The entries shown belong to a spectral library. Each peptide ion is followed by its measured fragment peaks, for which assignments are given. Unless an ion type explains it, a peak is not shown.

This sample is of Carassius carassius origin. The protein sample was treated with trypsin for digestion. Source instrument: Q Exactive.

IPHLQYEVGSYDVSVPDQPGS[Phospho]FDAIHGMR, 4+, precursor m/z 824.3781
187.1079:5 "VS internal"
213.0865:5 "PD internal"
279.0983:2 "YD internal"
341.1451:21 "PDQ internal"
363.1794:7 "y3+"
366.1285:3 "SYD internal"
423.1496:6 "GSYD internal"
500.2433:11 "y4+"
613.3225:2 "y5+"
684.3611:9 "y6+"
742.3618:12 "b13-H2O++"
768.3721:3 "PHLQYE internal"
799.3871:3 "y7+"
853.8656:3 "y15++"
881.4485:10 "b7+"
946.4539:3 "y8+"
980.5188:12 "b8+"
1037.5372:7 "b9+"
1072.5044:5 "y10-H3PO4+"
1106.5558:12 "b10-H2O+"
1124.5741:3 "b10+"
1169.5457:60 "y11-H3PO4+"
1267.5330:16 "y11+"
1377.5768:6 "y12-H2O+"
1402.6641:25 "b12+"
1509.6885:100 "y14-H3PO4+"
1607.6666:56 "y14+"
Assignment confidence: very strong, 99%

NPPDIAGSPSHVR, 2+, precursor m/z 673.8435
167.0814:1 "SP-H2O internal"
175.1193:3 "y1+"
184.1083:12 "a2+"
185.0925:1 "SP internal"
195.0763:3 "b2-NH3+"
212.1027:5 "b2+"
213.0876:6 "PD internal"
310.1398:2 "PPD internal"
326.1713:2 "PDI internal"
423.2222:1 "PPDI internal"
424.1823:1 "b4+"
462.2570:1 "y9++"
494.2612:1 "PPDIA internal"
509.2739:1 "a5+"
520.2360:2 "b5-NH3+"
537.2677:2 "b5+"
559.2891:2 "y11-H2O++"
591.2773:2 "b6-NH3+"
595.3307:13 "y5+"
664.8370:6 "parent-H2O++"
665.3325:12 "b7+"
682.3604:5 "y6+"
739.3851:35 "y7+"
793.3986:2 "y8-NH3+"
810.4200:43 "y8+"
923.5089:19 "y9+"
1038.5344:15 "y10+"
1118.5646:2 "y11-NH3+"
1135.5828:100 "y11+"
1214.6252:13 "y12-H2O+"
1232.6381:94 "y12+"
1346.6818:15 "parent+"
Assignment confidence: very strong, 99%